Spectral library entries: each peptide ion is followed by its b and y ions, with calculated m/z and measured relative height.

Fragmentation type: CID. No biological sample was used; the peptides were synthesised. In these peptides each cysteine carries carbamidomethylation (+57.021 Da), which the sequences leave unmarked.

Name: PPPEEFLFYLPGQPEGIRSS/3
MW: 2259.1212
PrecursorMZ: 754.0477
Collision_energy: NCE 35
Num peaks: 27
349.183 9 y3
373.196 7 y7(2+)
462.267 2 y4
514.262 77 y10(2+)
519.289 5 y5
550.251 2 b5
570.804 12 y11(2+)
648.331 5 y6
652.336 13 y12(2+)
697.319 23 b6
725.870 100 y13(2+)
745.384 37 y7
782.412 2 y14(2+)
810.403 5 b7
855.946 2 y15(2+)
873.442 4 y8
920.467 2 y16(2+)
930.464 4 y9
957.472 21 b8
1027.517 55 y10
1034.531 15 b18(2+)
1078.047 2 b19(2+)
1120.535 29 b9
1140.601 3 y11
1233.619 44 b10
1303.664 1 y12
1515.752 4 b13

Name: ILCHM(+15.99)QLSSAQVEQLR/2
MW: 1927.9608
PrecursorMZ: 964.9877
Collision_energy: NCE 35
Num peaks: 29
416.262 18 y3
500.241 7 b8(2+)
524.265 18 b4
545.304 21 y4
579.276 7 b10(2+)
644.373 29 y5
671.300 25 b5
703.359 11 y12(2+)
771.888 43 y13(2+)
772.431 43 y6
799.359 36 b6
821.390 11 b14(2+)
843.468 46 y7
851.904 29 y14(2+)
908.446 14 y15(2+)
912.443 50 b7
930.500 54 y8
999.475 14 b8
1017.532 100 y9
1130.616 36 y10
1157.544 7 b10
1258.675 39 y11
1285.603 11 b11
1384.671 21 b12
1405.710 21 y12
1513.714 7 b13
1542.769 7 y13
1641.772 4 b14
1754.856 7 b15

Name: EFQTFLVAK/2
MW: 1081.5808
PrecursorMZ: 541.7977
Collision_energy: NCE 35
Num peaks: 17
218.150 38 y2
277.118 9 b2
317.218 45 y3
339.713 2 y6(2+)
403.742 20 y7(2+)
405.177 14 b3
430.302 100 y4
477.276 13 y8(2+)
506.225 10 b4
577.371 80 y5
653.293 9 b5
678.419 96 y6
766.377 5 b6
806.477 31 y7
865.445 6 b7
936.483 6 b8
953.545 4 y8

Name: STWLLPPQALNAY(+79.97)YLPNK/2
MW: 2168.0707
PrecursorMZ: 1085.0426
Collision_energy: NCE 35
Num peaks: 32
358.208 5 y3
375.166 3 b3
471.293 1 y4
488.250 6 b4
588.278 2 y9(2+)
601.334 11 b5
634.356 1 y5
687.826 1 y11(2+)
698.387 2 b6
736.353 2 y12(2+)
784.879 59 y13(2+)
795.440 1 b7
841.421 9 y14(2+)
877.386 2 y6
897.963 3 y15(2+)
923.499 4 b8
948.423 2 y7
991.003 7 y16(2+)
994.536 4 b9
1041.527 3 y17(2+)
1062.466 11 y8
1107.620 3 b10
1175.550 3 y9
1246.587 4 y10
1292.700 1 b12
1471.698 6 y12
1535.729 2 b13
1568.751 100 y13
1681.835 3 y14
1698.793 2 b14
1794.919 1 y15
1811.877 9 b15